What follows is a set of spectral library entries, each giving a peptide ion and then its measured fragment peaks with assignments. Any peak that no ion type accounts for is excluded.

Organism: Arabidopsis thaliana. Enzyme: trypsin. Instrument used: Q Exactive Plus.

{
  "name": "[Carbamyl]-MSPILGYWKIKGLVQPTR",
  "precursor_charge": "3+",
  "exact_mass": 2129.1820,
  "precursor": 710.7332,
  "peakList": [[829.99, 100.0, "y14²⁺"], [770.45, 88.5, "y7"], [773.95, 76.1, "y13²⁺ isotope"], [773.45, 70.3, "y13²⁺"], [175.05, 59.6, "b1"], [935.06, 56.4, "y16²⁺"], [898.54, 49.7, "y8"], [979.08, 37.4, "y17²⁺ isotope"], [1011.63, 34.0, "y9"], [886.53, 31.4, "y15²⁺"], [623.71, 31.0, "y16³⁺"], [147.06, 29.6, "a1"], [373.22, 23.8, "y3"], [978.57, 23.6, "y17²⁺"], [1139.72, 19.3, "y10"], [600.35, 18.7, "y5"], [262.09, 16.8, "b2"], [501.28, 16.5, "y4"], [159.09, 15.6, "immonium W"], [663.40, 13.1, "y11²⁺"], [136.08, 12.6, "immonium Y"], [919.50, 10.4, "b16-NH3²⁺"], [744.94, 10.2, "y12²⁺"], [449.78, 9.8, "y8²⁺"], [1326.81, 9.7, "y11 isotope"], [1325.81, 9.3, "y11"], [341.13, 9.3, "b3-H2O"], [570.37, 9.3, "y10²⁺"], [175.12, 9.2, "y1"], [1545.88, 8.8, "y13"], [713.43, 7.8, "y6"], [324.23, 7.7, "int(PIL)"], [407.17, 7.6, "int(GYW)"], [472.22, 7.1, "b4"], [520.25, 6.4, "int(LGYW)"]]
}
Chance of being right: 0.90